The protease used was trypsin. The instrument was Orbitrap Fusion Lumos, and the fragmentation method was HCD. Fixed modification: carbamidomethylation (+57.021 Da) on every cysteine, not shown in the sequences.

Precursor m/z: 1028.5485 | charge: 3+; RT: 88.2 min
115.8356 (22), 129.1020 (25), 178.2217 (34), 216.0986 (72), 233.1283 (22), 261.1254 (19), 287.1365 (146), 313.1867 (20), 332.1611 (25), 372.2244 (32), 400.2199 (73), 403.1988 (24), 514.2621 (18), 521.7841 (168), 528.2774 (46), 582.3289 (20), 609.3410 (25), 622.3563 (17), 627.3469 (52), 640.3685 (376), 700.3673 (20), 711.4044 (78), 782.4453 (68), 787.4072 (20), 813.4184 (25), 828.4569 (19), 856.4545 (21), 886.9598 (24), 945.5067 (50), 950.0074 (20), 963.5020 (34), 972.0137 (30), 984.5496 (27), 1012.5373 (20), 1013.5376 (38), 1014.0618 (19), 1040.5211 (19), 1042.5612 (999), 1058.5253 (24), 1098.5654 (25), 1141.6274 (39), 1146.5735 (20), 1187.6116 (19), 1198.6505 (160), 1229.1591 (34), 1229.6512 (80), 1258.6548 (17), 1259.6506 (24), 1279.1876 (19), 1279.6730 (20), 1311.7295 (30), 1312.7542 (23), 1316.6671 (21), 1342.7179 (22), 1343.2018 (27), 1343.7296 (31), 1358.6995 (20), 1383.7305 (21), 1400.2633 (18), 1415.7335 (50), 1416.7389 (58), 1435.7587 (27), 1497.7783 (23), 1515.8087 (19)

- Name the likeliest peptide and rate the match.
  SQAIQVGTSWKPVDQFLGVPYAAPPLGEK
Conf.: 0.99

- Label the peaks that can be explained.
  m/z 129.10: y1-H2O
m/z 216.10: b2
m/z 233.13: internal-PY-CO
m/z 261.13: internal-PY
m/z 287.14: b3
m/z 313.19: internal-QAI
m/z 332.16: internal-PYA
m/z 372.22: a4
m/z 400.22: b4
m/z 403.20: internal-PYAA
m/z 521.78: y10²⁺
m/z 528.28: b5
m/z 609.34: b6-H2O
m/z 622.36: y6-H2O
m/z 627.35: b6
m/z 640.37: y6
m/z 700.37: internal-PVDQFL
m/z 711.40: y7
m/z 782.45: y8
m/z 813.42: b15²⁺
m/z 886.96: b16²⁺
m/z 945.51: y9
m/z 963.50: b18-NH3²⁺
m/z 972.01: b18²⁺
m/z 1012.54: b19-H2O²⁺
m/z 1040.52: b10-H2O
m/z 1042.56: y10
m/z 1058.53: b10
m/z 1141.63: y11
m/z 1198.65: y12
m/z 1229.16: y23²⁺
m/z 1229.65: y23²⁺ 13C
m/z 1311.73: y13
m/z 1342.72: y25²⁺
m/z 1497.78: b14

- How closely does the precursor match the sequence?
  m/z (calc) = 1028.5449; error = +3.5 ppm.

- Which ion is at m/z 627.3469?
  That peak, m/z 627.3469, is b6: the first 6 residues (SQAIQV), charge 1+.

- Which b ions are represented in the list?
  b2, b3, b4, b5, b6, b10, b14, b15, b16 and b18.

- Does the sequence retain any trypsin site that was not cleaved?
  None were missed.